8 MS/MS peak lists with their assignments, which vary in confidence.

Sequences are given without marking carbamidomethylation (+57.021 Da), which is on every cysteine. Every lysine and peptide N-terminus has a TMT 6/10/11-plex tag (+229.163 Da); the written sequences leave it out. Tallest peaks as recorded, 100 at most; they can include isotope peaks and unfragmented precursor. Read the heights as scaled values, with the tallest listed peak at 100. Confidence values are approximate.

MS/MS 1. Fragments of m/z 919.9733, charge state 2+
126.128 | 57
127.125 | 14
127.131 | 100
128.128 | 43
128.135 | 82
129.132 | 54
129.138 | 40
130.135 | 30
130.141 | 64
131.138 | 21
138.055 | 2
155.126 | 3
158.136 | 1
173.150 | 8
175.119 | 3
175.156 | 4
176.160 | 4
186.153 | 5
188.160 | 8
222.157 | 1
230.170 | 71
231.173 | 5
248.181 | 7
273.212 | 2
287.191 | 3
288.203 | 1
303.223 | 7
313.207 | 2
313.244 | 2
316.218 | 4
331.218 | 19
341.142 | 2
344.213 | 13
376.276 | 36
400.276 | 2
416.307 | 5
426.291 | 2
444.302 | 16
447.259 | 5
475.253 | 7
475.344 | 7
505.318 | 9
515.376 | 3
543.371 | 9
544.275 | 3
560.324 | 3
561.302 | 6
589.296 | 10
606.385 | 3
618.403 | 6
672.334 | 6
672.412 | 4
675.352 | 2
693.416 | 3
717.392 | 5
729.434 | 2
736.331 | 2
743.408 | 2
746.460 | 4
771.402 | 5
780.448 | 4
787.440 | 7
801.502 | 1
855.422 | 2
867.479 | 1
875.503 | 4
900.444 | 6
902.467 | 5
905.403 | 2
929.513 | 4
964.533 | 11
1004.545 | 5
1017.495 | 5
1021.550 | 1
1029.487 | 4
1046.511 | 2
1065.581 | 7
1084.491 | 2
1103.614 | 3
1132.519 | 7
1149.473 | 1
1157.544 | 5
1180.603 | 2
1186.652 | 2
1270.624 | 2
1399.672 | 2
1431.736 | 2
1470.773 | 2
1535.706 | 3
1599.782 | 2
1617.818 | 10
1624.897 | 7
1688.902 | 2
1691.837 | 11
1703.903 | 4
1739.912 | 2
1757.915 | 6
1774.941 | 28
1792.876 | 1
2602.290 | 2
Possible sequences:
1. NMNM[+15.9949]VEEQIEK, 99%
PTMs: oxidation on M4
Residues whose order the peaks leave open: none
Annotated peaks:
  126.128 reporter ion
  127.125 reporter ion
  127.131 reporter ion
  128.128 reporter ion
  128.135 reporter ion
  129.132 reporter ion
  129.138 reporter ion
  130.135 reporter ion
  130.141 reporter ion
  131.138 reporter ion
  230.170 intact tag
  231.173 intact tag M+1
  316.218 a(1)
  344.213 b(1)
  376.276 y(1)
  447.259 a(2)
  475.253 b(2)
  505.318 y(2)
  561.302 a(3)
  589.296 b(3)
  618.403 y(3)
  672.334 b(4)-CH4SO
  729.434 y(4)-NH3
  736.331 b(4)
  746.460 y(4)
  771.402 b(5)-CH4SO
  875.503 y(5)
  900.444 b(6)-CH4SO
  1004.545 y(6)
  1029.487 b(7)-CH4SO
  1103.614 y(7)
  1157.544 b(8)-CH4SO
  1186.652 y(8)-CH4SO
  1270.624 b(9)-CH4SO
  1399.672 b(10)-CH4SO
  1431.736 y(10)-CH4SO

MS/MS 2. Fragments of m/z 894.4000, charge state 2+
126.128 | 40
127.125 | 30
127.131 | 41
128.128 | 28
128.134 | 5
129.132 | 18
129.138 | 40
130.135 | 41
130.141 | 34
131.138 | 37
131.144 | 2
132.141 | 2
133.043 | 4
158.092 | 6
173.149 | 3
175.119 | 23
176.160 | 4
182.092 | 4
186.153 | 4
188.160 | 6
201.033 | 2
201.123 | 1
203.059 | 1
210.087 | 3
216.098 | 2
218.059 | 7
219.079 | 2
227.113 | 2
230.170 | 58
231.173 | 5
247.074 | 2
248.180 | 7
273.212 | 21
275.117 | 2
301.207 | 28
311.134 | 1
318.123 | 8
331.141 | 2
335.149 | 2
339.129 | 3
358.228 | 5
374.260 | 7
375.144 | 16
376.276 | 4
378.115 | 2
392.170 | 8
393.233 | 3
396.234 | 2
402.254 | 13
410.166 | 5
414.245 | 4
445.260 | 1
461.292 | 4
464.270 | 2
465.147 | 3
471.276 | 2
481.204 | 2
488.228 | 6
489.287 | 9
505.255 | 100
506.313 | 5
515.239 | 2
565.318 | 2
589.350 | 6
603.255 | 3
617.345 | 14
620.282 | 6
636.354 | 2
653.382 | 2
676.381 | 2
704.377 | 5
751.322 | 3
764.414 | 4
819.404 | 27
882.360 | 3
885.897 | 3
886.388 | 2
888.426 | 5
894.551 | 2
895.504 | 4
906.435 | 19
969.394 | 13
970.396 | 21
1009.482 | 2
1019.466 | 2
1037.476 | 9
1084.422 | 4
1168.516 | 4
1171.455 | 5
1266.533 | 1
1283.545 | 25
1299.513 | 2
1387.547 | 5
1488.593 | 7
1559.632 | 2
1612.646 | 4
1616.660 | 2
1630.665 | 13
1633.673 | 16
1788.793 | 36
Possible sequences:
1. EGAQSDSMMDIGCR at M+2, 90%
PTMs: only the fixed ones
Residues whose order the peaks leave open: E1-A3
Annotated peaks:
  126.128 reporter ion
  127.125 reporter ion
  127.131 reporter ion
  128.128 reporter ion
  128.134 reporter ion
  129.132 reporter ion
  129.138 reporter ion
  130.135 reporter ion
  130.141 reporter ion
  131.138 reporter ion
  131.144 reporter ion
  132.141 reporter ion M+1
  133.043 imm. C(cam)
  158.092 y(1)-NH3
  175.119 y(1)
  230.170 intact tag
  231.173 intact tag M+1
  318.123 y(2)-NH3
  331.141 int(IGC)
  335.149 y(2)
  375.144 y(3)-NH3
  378.115 int(MMD)
  392.170 y(3)
  465.147 int(DSMM)
  488.228 y(4)-NH3
  505.255 y(4)
  603.255 y(5)-NH3
  620.282 y(5)
  751.322 y(6)
  882.360 y(7)
  969.394 y(8)
  970.396 y(8) M+1
  1084.422 y(9)
  1171.455 y(10)
  1299.513 y(11)

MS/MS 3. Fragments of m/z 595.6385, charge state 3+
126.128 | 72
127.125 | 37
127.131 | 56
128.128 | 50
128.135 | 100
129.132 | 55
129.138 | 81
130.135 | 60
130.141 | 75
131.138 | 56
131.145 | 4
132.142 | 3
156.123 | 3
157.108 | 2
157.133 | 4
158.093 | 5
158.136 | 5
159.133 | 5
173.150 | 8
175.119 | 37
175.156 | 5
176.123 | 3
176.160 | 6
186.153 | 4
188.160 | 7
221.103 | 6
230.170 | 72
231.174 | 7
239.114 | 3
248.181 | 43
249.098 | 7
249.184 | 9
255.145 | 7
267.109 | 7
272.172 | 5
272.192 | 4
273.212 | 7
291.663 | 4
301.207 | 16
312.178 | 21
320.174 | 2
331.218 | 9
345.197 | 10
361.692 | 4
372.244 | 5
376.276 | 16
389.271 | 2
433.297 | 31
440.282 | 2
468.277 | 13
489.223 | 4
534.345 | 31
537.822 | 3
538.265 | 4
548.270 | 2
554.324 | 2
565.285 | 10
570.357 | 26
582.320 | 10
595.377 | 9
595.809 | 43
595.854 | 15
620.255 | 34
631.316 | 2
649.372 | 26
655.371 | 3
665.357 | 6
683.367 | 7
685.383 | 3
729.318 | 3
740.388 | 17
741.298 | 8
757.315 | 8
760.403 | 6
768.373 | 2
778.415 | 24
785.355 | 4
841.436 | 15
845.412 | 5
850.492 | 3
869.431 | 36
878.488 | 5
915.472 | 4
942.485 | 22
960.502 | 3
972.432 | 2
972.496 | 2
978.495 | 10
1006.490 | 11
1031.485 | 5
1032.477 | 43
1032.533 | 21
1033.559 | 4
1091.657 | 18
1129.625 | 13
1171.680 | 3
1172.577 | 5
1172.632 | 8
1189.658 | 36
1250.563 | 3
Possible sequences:
1. THNTGEHEDTGK at M+1, 99%
PTMs: only the fixed ones
Residues whose order the peaks leave open: none
Annotated peaks:
  126.128 reporter ion
  127.125 reporter ion
  127.131 reporter ion
  128.128 reporter ion
  128.135 reporter ion
  129.132 reporter ion
  129.138 reporter ion
  130.135 reporter ion
  130.141 reporter ion
  131.138 reporter ion
  131.145 reporter ion
  132.142 reporter ion M+1
  230.170 intact tag
  231.174 intact tag M+1
  291.663 b(3)(2+)
  331.218 b(1)
  361.692 b(5)-H2O(2+)
  376.276 y(1)
  433.297 y(2)
  440.282 a(2)
  468.277 b(2)
  534.345 y(3)
  554.324 a(3)
  582.320 b(3)
  649.372 y(4)
  655.371 a(4)
  665.357 b(4)-H2O
  683.367 b(4)
  740.388 b(5)
  760.403 y(5)-H2O
  778.415 y(5)
  841.436 a(6)
  869.431 b(6)
  915.472 y(6)
  978.495 a(7)
  1006.490 b(7)
  1250.563 b(9)

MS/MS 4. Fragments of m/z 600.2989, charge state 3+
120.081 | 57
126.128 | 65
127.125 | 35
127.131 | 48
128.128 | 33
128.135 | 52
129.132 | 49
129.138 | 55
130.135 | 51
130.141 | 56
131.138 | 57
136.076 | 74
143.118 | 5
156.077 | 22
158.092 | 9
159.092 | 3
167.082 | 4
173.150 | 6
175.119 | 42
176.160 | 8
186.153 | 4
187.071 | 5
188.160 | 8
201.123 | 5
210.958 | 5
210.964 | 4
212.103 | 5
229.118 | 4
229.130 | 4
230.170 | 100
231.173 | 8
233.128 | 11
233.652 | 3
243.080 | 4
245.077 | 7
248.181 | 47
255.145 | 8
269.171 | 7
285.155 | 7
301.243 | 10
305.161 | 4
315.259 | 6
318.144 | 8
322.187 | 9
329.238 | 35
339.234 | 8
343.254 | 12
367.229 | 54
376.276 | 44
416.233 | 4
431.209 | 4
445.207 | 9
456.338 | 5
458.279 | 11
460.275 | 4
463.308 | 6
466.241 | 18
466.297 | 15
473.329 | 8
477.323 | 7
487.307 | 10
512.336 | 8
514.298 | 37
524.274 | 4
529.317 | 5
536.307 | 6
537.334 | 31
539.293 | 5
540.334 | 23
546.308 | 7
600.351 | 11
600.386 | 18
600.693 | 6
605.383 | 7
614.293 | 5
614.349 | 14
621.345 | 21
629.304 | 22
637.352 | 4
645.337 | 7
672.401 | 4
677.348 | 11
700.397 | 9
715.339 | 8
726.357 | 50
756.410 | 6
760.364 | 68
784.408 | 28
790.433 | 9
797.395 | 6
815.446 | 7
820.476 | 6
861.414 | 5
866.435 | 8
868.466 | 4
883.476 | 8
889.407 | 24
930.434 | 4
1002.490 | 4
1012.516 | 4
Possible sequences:
1. VPNLDEGETYEFR at M+1, 65%
2. something else, 35%
Annotated peaks:
  120.081 imm. F
  126.128 reporter ion
  127.125 reporter ion
  127.131 reporter ion
  128.128 reporter ion
  128.135 reporter ion
  129.132 reporter ion
  129.138 reporter ion
  130.135 reporter ion
  130.141 reporter ion
  131.138 reporter ion
  136.076 imm. Y
  158.092 y(1)-NH3
  175.119 y(1)
  230.170 intact tag
  231.173 intact tag M+1
  301.243 a(1)
  305.161 y(2)-NH3
  322.187 y(2)
  329.238 b(1)
  512.336 a(3)
  540.334 b(3)
  614.293 y(4)
  715.339 y(5)

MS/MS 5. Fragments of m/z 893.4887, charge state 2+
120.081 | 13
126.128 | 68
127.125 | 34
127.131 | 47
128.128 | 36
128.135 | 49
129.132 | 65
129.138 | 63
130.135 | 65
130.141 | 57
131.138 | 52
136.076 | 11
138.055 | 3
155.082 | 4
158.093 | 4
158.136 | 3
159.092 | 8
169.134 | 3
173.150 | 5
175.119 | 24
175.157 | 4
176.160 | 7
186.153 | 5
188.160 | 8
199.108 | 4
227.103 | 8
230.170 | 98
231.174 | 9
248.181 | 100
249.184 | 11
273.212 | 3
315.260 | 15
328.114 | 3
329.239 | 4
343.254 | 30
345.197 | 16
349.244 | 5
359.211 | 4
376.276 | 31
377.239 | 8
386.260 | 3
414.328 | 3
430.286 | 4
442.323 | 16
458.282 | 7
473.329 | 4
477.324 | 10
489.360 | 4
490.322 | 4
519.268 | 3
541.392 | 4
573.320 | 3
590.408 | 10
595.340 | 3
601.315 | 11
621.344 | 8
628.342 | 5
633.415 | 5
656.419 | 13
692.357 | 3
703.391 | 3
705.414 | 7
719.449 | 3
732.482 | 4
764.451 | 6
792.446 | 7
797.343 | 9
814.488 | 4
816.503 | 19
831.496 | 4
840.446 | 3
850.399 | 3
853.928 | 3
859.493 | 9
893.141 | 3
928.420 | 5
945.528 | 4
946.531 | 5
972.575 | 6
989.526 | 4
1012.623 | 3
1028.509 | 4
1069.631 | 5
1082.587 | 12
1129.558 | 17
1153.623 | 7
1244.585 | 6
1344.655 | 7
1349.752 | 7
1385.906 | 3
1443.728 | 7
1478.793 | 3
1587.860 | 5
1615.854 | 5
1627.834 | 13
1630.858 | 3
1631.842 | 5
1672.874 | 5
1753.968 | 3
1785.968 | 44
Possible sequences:
1. LVVDTGMHALGWTR at M+1, 99%
PTMs: only the fixed ones
Residues whose order the peaks leave open: G11-T13
Annotated peaks:
  126.128 reporter ion
  127.125 reporter ion
  127.131 reporter ion
  128.128 reporter ion
  128.135 reporter ion
  129.132 reporter ion
  129.138 reporter ion
  130.135 reporter ion
  130.141 reporter ion
  131.138 reporter ion
  158.093 y(1)-NH3
  159.092 imm. W
  175.119 y(1)
  230.170 intact tag
  231.174 intact tag M+1
  315.260 a(1)
  343.254 b(1)
  414.328 a(2)
  442.323 b(2)
  519.268 y(4)
  541.392 b(3)
  656.419 b(4)
  703.391 y(6)
  814.488 b(6)
  840.446 y(7)
  945.528 b(7)
  946.531 b(7) M+1
  1028.509 y(9)
  1082.587 b(8)
  1129.558 y(10)
  1153.623 b(9)
  1244.585 y(11)

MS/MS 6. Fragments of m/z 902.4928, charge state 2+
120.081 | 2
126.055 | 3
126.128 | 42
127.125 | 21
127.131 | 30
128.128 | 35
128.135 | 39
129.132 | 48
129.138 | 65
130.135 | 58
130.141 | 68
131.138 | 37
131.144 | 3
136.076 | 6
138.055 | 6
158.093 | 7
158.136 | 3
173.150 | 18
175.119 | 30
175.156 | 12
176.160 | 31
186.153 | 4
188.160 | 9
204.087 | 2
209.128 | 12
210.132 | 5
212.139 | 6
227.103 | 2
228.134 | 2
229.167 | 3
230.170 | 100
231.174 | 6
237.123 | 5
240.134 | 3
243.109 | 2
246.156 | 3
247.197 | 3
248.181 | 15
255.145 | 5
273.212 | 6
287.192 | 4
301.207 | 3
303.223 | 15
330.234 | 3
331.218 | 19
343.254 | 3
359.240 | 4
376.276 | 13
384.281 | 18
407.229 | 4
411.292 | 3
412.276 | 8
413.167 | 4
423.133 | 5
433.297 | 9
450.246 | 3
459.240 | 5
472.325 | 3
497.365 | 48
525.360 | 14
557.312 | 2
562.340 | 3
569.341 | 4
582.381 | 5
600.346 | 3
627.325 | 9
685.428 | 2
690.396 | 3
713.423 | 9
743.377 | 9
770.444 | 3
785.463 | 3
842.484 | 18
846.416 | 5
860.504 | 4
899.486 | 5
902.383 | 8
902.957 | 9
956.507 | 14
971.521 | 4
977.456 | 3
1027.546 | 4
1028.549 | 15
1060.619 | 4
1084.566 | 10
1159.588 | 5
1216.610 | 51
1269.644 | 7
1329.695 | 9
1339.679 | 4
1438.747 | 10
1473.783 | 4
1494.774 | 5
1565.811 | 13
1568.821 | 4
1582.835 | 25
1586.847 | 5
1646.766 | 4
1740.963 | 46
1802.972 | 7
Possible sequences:
1. TPEADVTGLQEGK at M+1, 75%
2. something else, 25%
Annotated peaks:
  126.128 reporter ion
  127.125 reporter ion
  127.131 reporter ion
  128.128 reporter ion
  128.135 reporter ion
  129.132 reporter ion
  129.138 reporter ion
  130.135 reporter ion
  130.141 reporter ion
  131.138 reporter ion
  131.144 reporter ion
  230.170 intact tag
  231.174 intact tag M+1
  303.223 a(1)
  331.218 b(1)
  376.276 y(1)
  433.297 y(2)
  557.312 b(3)
  562.340 y(3)
  690.396 y(4)
  743.377 b(5)
  860.504 y(6)
  1060.619 y(8)

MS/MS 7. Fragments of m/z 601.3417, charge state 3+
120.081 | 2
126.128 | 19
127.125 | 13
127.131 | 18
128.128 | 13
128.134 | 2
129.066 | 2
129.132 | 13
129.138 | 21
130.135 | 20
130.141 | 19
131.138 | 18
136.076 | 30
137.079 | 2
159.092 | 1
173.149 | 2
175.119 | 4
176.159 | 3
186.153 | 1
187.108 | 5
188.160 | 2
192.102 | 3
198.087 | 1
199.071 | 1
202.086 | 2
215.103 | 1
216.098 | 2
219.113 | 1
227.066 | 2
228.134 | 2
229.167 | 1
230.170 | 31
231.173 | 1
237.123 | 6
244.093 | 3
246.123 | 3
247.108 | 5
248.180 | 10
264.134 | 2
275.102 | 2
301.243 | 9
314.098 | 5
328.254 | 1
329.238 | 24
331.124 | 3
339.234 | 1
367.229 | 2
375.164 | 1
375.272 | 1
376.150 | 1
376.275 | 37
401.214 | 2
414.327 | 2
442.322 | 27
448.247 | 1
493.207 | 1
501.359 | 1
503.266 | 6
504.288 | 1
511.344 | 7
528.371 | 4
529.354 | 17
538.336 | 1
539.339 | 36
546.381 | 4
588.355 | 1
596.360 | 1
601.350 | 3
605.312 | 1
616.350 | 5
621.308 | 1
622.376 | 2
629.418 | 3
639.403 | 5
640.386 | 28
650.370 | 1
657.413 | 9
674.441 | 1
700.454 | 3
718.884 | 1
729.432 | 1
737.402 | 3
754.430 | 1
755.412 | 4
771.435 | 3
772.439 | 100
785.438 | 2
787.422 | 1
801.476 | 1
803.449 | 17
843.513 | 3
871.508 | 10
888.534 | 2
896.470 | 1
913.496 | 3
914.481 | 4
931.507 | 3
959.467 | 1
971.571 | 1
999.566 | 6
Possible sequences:
1. VLSQN[+0.9840]VQYTYK, 99%
PTMs: deamidation on N5
Residues whose order the peaks leave open: none
Annotated peaks:
  126.128 reporter ion
  127.125 reporter ion
  127.131 reporter ion
  128.128 reporter ion
  128.134 reporter ion
  129.132 reporter ion
  129.138 reporter ion
  130.135 reporter ion
  130.141 reporter ion
  131.138 reporter ion
  136.076 imm. Y
  137.079 imm. Y M+1
  187.108 int(N[+0.9840]V-CO)
  198.087 int(SQ-H2O)
  215.103 int(N[+0.9840]V)
  216.098 int(SQ)
  228.134 int(VQ)
  230.170 intact tag
  231.173 intact tag M+1
  244.093 int(QN[+0.9840])
  301.243 a(1)
  329.238 b(1)
  331.124 int(SQN[+0.9840])
  376.275 y(1)
  414.327 a(2)
  442.322 b(2)
  501.359 a(3)
  511.344 b(3)-H2O
  529.354 b(3)
  539.339 y(2)
  622.376 y(3)-H2O
  629.418 a(4)
  639.403 b(4)-H2O
  640.386 y(3)
  657.413 b(4)
  754.430 b(5)-H2O
  755.412 b(5)-NH3
  772.439 b(5)
  785.438 y(4)-H2O
  803.449 y(4)
  843.513 a(6)
  871.508 b(6)
  913.496 y(5)-H2O
  914.481 y(5)-NH3
  931.507 y(5)
  971.571 a(7)
  999.566 b(7)

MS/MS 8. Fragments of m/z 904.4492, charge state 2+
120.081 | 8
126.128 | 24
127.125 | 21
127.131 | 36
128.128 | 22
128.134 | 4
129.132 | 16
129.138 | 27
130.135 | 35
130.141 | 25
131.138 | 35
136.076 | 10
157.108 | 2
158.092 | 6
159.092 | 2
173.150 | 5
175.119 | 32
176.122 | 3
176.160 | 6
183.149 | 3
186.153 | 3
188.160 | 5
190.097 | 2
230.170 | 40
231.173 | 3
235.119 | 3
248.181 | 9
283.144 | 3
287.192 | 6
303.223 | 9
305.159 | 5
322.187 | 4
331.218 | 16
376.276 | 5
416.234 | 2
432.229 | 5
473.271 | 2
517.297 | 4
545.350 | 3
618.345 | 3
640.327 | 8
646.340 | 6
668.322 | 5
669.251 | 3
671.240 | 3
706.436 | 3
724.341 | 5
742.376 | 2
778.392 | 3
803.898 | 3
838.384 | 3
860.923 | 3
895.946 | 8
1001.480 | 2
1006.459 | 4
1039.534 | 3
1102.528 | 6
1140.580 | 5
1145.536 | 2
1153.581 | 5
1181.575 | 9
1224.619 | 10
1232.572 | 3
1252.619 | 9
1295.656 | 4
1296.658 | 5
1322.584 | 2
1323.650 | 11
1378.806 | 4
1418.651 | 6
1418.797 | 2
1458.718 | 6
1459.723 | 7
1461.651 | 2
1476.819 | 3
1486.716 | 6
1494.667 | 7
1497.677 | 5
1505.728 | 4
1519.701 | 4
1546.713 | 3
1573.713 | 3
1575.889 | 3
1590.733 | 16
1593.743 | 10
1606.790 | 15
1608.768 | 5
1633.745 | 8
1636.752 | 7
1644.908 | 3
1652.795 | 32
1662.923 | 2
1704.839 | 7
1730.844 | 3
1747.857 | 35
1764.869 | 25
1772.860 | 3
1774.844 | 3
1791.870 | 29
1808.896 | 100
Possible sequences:
1. TWETAINNAAYFR and a sodium ion in place of a proton (+21.982 Da), position not fixed by the fragments, 90%
Annotated peaks:
  120.081 imm. F
  126.128 reporter ion
  127.125 reporter ion
  127.131 reporter ion
  128.128 reporter ion
  128.134 reporter ion
  129.132 reporter ion
  129.138 reporter ion
  130.135 reporter ion
  130.141 reporter ion
  131.138 reporter ion
  136.076 imm. Y
  157.108 y(1)-H2O
  158.092 y(1)-NH3
  159.092 imm. W
  175.119 y(1)
  176.122 y(1) M+1
  230.170 intact tag
  231.173 intact tag M+1
  303.223 a(1)
  305.159 y(2)-NH3
  322.187 y(2)
  331.218 b(1)
  517.297 b(2)
  640.327 a(3)
  668.322 b(3)
  724.341 y(6)-NH3
  838.384 y(7)-NH3
  895.946 prec-NH3(2+)
  1039.534 y(9)
  1140.580 y(10)
  1153.581 a(8)
  1181.575 b(8)
  1224.619 a(9)
  1252.619 b(9)
  1295.656 a(10)
  1296.658 a(10) M+1
  1323.650 b(10)
  1458.718 a(11)
  1459.723 a(11) M+1
  1486.716 b(11)

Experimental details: Conditions of this sample: organism: Eulimnogammarus cyaneus; material: whole body; mixed conditions: heat shock (24.6 °C, 24 h), control 6 °C before and after exposition, pooled reference. The digestion used trypsin. Acquired on Q Exactive. Note that fragments of known charge are reported as if singly charged.